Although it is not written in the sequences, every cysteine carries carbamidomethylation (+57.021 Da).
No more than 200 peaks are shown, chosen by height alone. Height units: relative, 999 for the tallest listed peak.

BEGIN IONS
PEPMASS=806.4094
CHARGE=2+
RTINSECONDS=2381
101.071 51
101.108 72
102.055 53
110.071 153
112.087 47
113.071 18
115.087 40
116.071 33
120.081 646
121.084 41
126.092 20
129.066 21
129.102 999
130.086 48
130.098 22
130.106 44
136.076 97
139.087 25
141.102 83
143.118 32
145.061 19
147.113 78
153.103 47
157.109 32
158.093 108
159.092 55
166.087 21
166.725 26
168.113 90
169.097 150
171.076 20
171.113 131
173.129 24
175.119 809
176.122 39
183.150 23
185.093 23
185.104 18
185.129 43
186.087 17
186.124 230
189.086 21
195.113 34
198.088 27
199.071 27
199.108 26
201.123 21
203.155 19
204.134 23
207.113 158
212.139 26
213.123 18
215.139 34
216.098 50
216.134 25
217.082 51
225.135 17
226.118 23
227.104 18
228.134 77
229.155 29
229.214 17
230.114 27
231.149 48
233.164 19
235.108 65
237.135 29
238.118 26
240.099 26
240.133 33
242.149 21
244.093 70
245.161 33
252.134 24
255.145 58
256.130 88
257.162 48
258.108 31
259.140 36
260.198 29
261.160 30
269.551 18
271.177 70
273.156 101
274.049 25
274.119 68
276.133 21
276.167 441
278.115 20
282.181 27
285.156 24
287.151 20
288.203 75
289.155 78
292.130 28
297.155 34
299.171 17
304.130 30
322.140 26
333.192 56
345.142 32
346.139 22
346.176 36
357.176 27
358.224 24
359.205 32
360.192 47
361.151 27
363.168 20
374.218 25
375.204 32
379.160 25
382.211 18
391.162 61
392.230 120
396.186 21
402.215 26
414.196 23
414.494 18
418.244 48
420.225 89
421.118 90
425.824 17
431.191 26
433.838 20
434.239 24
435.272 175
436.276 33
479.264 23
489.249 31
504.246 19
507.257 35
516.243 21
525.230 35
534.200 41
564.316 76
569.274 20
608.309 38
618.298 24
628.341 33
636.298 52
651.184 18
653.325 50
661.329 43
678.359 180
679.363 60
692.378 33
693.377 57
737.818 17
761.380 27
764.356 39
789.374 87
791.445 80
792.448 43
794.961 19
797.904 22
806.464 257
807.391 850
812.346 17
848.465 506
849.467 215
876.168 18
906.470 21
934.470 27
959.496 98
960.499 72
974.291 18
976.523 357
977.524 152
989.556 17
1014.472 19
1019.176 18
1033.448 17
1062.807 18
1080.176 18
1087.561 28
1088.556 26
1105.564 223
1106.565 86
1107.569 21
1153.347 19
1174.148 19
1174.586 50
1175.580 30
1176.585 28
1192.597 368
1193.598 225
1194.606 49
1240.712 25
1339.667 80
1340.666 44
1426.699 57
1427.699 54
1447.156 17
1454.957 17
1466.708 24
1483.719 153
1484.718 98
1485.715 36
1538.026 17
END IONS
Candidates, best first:
1) KGSFSEQGINEFLR | very high
Modified residues: none; Chemical formula: C71H110N20O23; Theoretical neutral mass: 1610.8053 Da; Precursor error: -0.6 ppm; Intensity explained: 59%; Bond coverage: 13 of 13; Protein: Protein disulfide-isomerase A6 (PDIA6, Q15084); Species: Homo sapiens; Neutral mass: 1610.804 Da; Order not shown by the fragments: none
Matched peaks:
imm. Q 101.071
a1 101.108
imm. E 102.055
imm. R-NH3 112.087
imm. F 120.081
imm. F isotope 121.084
GI-CO internal 143.118
GS internal 145.061
y1-H2O 157.109
y1-NH3 158.093
b2-H2O 168.113
b2-NH3 169.097
GI internal 171.113
y1 175.119
y1 isotope 176.122
QG internal 186.087
b2 186.124
SE-CO internal 189.086
SE-H2O internal 199.071
SF-CO internal 207.113
NE-CO internal 216.098
SE internal 217.082
IN internal 228.134
EQ-CO internal 230.114
FL-CO internal 233.164
SF internal 235.108
EQ-H2O internal 240.099
NE internal 244.093
a3 245.161
b3-H2O 255.145
b3-NH3 256.130
EQ internal 258.108
FL internal 261.160
y2-NH3 271.177
b3 273.156
GSF-H2O internal 274.119
GIN internal 285.156
y2 288.203
GSF internal 292.130
QGI internal 299.171
SFS-H2O internal 304.130
SFS internal 322.140
SEQ internal 345.142
INE internal 357.176
GSFS internal 379.160
NEF internal 391.162
a4 392.230
b4-H2O 402.215
GINE internal 414.196
y3-NH3 418.244
b4 420.225
y3 435.272
y3 isotope 436.276
a5 479.264
b5-H2O 489.249
INEF internal 504.246
b5 507.257
b10-NH3++ 516.243
y4 564.316
a6 608.309
b6 636.298
y5-NH3 661.329
y5 678.359
y5 isotope 679.363
b7 764.356
y6 791.445
y6 isotope 792.448
prec-NH3++ 797.904
y7 848.465
y7 isotope 849.467
a9 906.470
b9 934.470
y8-NH3 959.496
y8-NH3 isotope 960.499
y8 976.523
y8 isotope 977.524
y9-H2O 1087.561
y9-H2O isotope 1088.556
y9 1105.564
y9 isotope 1106.565
y9 2nd isotope 1107.569
y10-H2O 1174.586
y10-H2O isotope 1175.580
y10-H2O 2nd isotope 1176.585
y10 1192.597
y10 isotope 1193.598
y10 2nd isotope 1194.606
y11 1339.667
y11 isotope 1340.666
y12 1426.699
y12 isotope 1427.699
y13 1483.719
y13 isotope 1484.718
y13 2nd isotope 1485.715

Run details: Sample from Homo sapiens. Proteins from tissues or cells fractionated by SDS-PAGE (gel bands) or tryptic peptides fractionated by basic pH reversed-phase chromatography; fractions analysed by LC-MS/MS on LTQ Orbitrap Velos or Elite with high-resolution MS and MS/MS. Sample conditions: clinical group: histologically normal; time: adult; material: B cells; extract: basic reversed-phase peptide fractionation; method: basic reversed-phase fractionation, LTQ Orbitrap Velos; fraction: 24. Fragmented using HCD.